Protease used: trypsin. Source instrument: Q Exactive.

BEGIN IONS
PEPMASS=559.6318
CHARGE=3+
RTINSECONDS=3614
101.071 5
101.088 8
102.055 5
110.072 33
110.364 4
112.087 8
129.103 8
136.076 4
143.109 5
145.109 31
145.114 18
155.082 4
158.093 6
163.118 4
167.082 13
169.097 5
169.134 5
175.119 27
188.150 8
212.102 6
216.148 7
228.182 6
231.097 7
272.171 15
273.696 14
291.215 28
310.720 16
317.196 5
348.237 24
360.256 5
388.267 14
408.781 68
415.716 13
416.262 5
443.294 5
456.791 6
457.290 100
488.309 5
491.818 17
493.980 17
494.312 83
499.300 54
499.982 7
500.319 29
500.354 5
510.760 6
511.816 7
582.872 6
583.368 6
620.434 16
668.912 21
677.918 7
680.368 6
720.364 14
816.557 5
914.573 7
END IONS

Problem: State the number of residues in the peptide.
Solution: The peptide is 11 residues long.

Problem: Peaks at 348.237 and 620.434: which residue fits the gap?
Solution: The peaks are 272.197 apart, matching lysine (K) with an iTRAQ 4-plex tag with residue mass 272.197.

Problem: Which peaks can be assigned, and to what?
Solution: y1 +K(itraq4) 291.215, y2 +G 348.237, y3 +K(itraq4) 620.434, y3^2+ 310.720, y4^2+ +V 360.256, y5 +P 816.557, y5^2+ 408.781, b1 +(itraq4)-A 216.148, b2 +T 317.196, b3 +V 416.262, y6-98^2+ 443.294, y7-98^2+ 491.818, b4-98 499.300, a1 188.150, a3 388.267, tag ion 145.109

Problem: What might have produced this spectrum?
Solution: (itraq4)-ATVT(ph)PS(ph)PVK(itraq4)GK(itraq4)
P(correct): 99%
Competing matches: none in contention

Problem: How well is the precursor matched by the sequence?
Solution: Theory gives m/z 559.6298; the error is then +3.5 ppm.